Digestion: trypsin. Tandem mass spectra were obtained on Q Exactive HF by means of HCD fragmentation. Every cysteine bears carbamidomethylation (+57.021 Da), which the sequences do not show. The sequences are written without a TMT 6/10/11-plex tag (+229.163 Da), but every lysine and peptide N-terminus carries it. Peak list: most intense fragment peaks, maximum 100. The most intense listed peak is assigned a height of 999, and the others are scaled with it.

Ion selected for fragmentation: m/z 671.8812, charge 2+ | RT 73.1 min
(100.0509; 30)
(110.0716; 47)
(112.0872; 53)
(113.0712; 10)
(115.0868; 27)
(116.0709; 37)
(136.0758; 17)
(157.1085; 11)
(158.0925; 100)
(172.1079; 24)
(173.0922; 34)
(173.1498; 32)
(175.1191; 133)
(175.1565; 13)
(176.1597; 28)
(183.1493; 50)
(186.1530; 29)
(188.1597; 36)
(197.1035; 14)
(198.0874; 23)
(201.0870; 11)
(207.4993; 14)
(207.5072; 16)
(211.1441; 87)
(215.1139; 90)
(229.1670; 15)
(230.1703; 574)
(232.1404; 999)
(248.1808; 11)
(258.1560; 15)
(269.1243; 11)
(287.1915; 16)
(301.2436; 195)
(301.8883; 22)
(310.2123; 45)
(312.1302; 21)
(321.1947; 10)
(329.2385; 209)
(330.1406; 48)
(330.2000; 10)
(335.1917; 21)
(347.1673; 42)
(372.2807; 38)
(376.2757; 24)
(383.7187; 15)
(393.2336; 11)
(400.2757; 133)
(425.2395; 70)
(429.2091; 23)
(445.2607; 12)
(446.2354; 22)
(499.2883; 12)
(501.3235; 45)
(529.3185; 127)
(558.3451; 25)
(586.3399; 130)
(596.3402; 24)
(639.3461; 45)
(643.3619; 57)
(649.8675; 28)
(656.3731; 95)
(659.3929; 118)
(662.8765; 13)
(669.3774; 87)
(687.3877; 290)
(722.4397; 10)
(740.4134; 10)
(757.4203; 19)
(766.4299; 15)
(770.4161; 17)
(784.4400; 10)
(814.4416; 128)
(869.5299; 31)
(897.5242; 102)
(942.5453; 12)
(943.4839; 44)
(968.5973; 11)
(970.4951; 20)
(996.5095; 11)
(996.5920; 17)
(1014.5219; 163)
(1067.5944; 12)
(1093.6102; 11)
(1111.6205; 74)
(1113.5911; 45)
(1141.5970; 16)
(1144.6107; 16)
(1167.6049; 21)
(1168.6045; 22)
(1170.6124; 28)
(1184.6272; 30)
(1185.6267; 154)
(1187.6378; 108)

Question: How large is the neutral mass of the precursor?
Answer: 1341.748 Da = 2 × (m/z − 1.00728).

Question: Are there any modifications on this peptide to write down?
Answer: No modification to report.

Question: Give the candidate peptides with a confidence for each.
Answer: VAEGTPLVDGR, 0.99

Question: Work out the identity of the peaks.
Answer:
175.1191,y1
232.1404,y2
347.1673,y3
446.2354,y4
656.3731,y6
757.4203,y7
814.4416,y8
943.4839,y9
1014.5219,y10
329.2385,b1
400.2757,b2
529.3185,b3
586.3399,b4
687.3877,b5
784.4400,b6
897.5242,b7
996.5920,b8
1111.6205,b9
157.1085,y1-H2O
158.0925,y1-NH3
215.1139,y2-NH3
330.1406,y3-NH3
429.2091,y4-NH3
639.3461,y6-NH3
996.5095,y10-H2O
669.3774,b5-H2O
766.4299,b6-H2O
1093.6102,b9-H2O
301.2436,a1
372.2807,a2
501.3235,a3
558.3451,a4
659.3929,a5
869.5299,a7
968.5973,a8
662.8765,prec-H2O^2
173.0922,int AE-CO
183.1493,int PL-CO
201.0870,int AE
211.1441,int PL
310.2123,int PLV
425.2395,int PLVD
112.0872,imm(R-NH3)
230.1703,whole tag